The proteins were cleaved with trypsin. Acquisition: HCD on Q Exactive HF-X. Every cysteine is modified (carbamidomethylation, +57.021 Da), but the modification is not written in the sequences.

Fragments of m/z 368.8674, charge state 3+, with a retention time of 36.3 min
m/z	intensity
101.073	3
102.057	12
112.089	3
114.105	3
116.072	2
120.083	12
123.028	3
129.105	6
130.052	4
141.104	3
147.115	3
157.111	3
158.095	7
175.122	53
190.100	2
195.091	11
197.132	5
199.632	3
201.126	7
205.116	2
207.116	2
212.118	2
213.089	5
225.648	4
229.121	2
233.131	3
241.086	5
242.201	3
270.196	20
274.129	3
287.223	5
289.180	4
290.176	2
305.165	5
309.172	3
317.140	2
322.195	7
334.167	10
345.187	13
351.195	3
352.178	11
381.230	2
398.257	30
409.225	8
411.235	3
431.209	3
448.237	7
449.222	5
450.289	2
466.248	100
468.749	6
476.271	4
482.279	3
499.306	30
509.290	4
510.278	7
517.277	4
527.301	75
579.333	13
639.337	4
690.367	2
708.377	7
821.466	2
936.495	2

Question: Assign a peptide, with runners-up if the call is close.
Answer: APDLEEFKR (0.98)

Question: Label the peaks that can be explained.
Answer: 175.122 -> y1, 450.289 -> y3, 225.648 -> y3^2, 579.333 -> y4, 708.377 -> y5, 821.466 -> y6, 411.235 -> y6^2, 936.495 -> y7, 468.749 -> y7^2, 517.277 -> y8^2, 345.187 -> y8^3, 157.111 -> y1-18, 158.095 -> y1-17, 690.367 -> y5-18, 141.104 -> a2, 102.057 -> E immonium, 112.089 -> R-17 immonium, 120.083 -> F immonium